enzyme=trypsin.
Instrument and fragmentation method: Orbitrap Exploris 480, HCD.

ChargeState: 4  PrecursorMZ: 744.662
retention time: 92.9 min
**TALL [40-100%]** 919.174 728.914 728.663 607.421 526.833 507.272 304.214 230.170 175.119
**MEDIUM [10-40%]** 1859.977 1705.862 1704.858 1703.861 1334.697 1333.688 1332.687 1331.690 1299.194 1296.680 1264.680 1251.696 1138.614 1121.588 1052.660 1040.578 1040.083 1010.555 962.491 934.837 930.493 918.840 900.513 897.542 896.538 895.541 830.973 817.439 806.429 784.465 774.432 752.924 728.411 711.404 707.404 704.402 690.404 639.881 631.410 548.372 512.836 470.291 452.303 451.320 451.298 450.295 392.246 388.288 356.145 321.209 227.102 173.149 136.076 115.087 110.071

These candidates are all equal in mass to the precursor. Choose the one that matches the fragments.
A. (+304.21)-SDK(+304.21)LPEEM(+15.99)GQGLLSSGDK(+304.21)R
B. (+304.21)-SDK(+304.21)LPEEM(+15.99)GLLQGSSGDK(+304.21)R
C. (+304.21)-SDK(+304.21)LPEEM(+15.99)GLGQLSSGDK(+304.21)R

Best fit: B

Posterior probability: 0.99
Peaks accounted for:
y1 175.119
y2 2+ 304.214
PEE internal 356.145
b1 392.246
b3 2+ 470.291
b2 507.272
b4 2+ 526.833
y2 607.421
b6 2+ 639.881
b7 2+ 704.402
y11 2+ 711.404
parent-CH4SO 4+ 728.663
parent-CH4SO 4+ 13C 728.914
b9 2+ 806.429
y15-CH4SO 2+ 930.493
y15 2+ 962.491
y7 1010.555
b4 1052.660
y8-NH3 1121.588
y8 1138.614
y9 1251.696
y15-CH4SO 1859.977